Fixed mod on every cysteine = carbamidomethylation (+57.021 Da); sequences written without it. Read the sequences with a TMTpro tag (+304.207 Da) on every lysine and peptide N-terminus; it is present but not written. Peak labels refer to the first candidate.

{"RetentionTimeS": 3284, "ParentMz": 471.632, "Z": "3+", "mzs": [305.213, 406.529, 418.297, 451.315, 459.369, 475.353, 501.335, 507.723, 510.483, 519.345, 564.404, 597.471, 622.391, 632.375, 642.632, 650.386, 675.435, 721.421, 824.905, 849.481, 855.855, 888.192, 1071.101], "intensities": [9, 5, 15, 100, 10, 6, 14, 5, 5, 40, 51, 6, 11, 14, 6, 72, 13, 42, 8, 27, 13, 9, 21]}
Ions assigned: {"y1+": 451.315, "y2+": 564.404, "b1+": 418.297, "b2+": 519.345, "b3+": 650.386, "b4+": 721.421, "b5+": 849.481, "y3-NH3+": 675.435, "b2-H2O+": 501.335, "b3-H2O+": 632.375, "a3+": 622.391, "whole tag": 305.213}
Top hit: LTMAQLK
Match confidence: very strong
Elemental formula: C51[13C]14H115N11[15N]4O16S
Theoretical neutral mass: 1411.8718 Da
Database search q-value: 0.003
Protein: Signal recognition particle subunit SRP72 (SRP72, O76094)
Organism: Homo sapiens
Observed mass: 1411.874 Da
Residues the ladder does not order: none

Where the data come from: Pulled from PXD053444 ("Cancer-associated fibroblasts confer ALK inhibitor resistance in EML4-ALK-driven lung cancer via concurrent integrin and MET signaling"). Sample organism: Homo sapiens. Recorded for this sample: run type: fraction series; extract: whole proteome (no phospho-enrichment); tmt channels: vehicle (DMSO) or ALK inhibitor (AL1), monoculture or coculture with fibroblasts, 4 replicates each; fraction: 02. The protease used was trypsin. Mass spectrometer: Q Exactive.